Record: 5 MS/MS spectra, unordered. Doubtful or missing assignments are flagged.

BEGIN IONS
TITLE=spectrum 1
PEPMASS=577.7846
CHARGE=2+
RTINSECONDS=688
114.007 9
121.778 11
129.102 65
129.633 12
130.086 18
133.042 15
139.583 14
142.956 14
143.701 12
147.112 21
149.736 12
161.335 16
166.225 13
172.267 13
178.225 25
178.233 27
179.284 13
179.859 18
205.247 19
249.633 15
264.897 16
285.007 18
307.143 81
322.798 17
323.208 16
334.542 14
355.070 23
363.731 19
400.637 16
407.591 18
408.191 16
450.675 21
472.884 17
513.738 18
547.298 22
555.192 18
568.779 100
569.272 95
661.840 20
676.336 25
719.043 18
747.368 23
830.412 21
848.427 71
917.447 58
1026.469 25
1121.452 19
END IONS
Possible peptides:
  KFRDEATC[Carbamidomethyl]K: near certain
Mass error: -0.3 ppm | Neutral mass: 1153.555 Da
Fragment assignments: 147.112 is y1+, 307.143 is y2+, 408.191 is y3+, 1026.469 is y8+, 513.738 is y8++, 547.298 is b4+, 676.336 is b5+, 747.368 is b6+, 848.427 is b7+, 129.102 is y1-H2O+, 130.086 is y1-NH3+, 830.412 is b7-H2O+, 568.779 is precursor-H2O++, 569.272 is precursor-NH3++, 133.042 is immonium C(cam)

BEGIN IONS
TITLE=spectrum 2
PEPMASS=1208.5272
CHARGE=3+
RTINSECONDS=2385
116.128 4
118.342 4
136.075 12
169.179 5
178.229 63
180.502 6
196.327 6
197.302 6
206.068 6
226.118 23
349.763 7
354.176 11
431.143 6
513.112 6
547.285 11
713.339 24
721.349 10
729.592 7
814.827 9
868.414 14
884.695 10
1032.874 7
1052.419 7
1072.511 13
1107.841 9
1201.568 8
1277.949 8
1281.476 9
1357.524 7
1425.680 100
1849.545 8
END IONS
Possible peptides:
  ALM[Oxidation]DEEDMDDVVDADEYLIPQQGFFSSPSTSR: long shot
  ALMDEEDM[Oxidation]DDVVDADEYLIPQQGFFSSPSTSR: long shot
These differ only in where the modification sits.
Neutral mass: 3622.560 Da
Fragment assignments (first sequence): 547.285 is y5+, 721.349 is y7+, 868.414 is y8+, 1072.511 is y10+, 1425.680 is y13+, 713.339 is y13++, 226.118 is PQ internal, 354.176 is PQQ internal, 431.143 is DADE internal, 136.075 is immonium Y

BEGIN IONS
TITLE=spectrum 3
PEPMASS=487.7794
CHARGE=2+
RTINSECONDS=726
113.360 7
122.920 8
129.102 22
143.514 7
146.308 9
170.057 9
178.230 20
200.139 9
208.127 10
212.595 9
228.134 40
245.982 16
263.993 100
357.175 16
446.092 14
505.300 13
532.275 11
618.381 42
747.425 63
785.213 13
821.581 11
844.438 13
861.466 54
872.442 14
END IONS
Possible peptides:
  LNEITKEK: very likely
Mass error: -0.2 ppm | Neutral mass: 973.544 Da
Fragment assignments: 505.300 is y4+, 618.381 is y5+, 747.425 is y6+, 861.466 is y7+, 228.134 is b2+, 357.175 is b3+, 129.102 is y1-H2O+, 844.438 is y7-NH3+, 200.139 is a2+

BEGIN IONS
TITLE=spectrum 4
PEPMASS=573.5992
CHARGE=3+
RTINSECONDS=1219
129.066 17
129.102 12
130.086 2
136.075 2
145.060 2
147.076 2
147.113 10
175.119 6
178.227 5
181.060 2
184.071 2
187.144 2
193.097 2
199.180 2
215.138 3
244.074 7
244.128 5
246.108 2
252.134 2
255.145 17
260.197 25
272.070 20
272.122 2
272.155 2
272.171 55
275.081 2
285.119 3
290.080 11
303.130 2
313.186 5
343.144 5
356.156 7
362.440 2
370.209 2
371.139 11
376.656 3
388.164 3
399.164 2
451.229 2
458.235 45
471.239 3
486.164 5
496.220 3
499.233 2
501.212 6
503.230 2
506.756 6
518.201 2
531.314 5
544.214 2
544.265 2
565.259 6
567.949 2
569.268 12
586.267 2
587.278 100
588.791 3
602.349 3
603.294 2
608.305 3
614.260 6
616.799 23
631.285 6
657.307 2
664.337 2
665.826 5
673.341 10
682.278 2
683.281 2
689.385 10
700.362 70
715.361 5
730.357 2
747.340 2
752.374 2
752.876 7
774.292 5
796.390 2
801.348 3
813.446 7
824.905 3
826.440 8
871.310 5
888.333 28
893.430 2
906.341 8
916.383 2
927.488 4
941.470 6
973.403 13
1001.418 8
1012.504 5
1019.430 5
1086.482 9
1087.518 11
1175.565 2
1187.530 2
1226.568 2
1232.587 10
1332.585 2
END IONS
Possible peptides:
  EC[Carbamidomethyl]VDKC[Carbamidomethyl]NLLEGEPR: near certain
Mass error: -0.3 ppm | Neutral mass: 1717.776 Da
Fragment assignments: 175.119 is y1+, 272.171 is y2+, 458.235 is y4+, 587.278 is y5+, 700.362 is y6+, 813.446 is y7+, 927.488 is y8+, 1087.518 is y9+, 544.265 is y9++, 608.305 is y10++, 665.826 is y11++, 715.361 is y12++, 290.080 is b2+, 906.341 is b7+, 1019.430 is b8+, 631.285 is b10++, 255.145 is y2-NH3+, 569.268 is y5-H2O+, 657.307 is y11-NH3++, 272.070 is b2-H2O+, 371.139 is b3-H2O+, 486.164 is b4-H2O+, 614.260 is b5-H2O+, 774.292 is b6-H2O+, 888.333 is b7-H2O+, 1001.418 is b8-H2O+, 501.212 is b8-H2O++, 244.128 is DK internal, 275.081 is C[Carbamidomethyl]N internal, 388.164 is C[Carbamidomethyl]NL internal, 503.230 is C[Carbamidomethyl]VDK internal, 518.201 is DKC[Carbamidomethyl]N internal

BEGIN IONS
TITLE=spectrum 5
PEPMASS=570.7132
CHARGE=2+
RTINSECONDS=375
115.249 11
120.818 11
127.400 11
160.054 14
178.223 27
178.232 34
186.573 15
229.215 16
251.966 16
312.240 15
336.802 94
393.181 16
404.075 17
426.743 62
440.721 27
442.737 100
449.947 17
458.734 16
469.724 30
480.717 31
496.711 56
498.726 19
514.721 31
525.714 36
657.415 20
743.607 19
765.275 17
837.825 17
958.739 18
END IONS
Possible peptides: no peptide assigned
Neutral mass: 1139.412 Da

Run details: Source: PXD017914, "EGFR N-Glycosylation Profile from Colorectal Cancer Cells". Sample from Homo sapiens. Cleaved with trypsin. How were the spectra acquired? On Orbitrap Fusion, using HCD.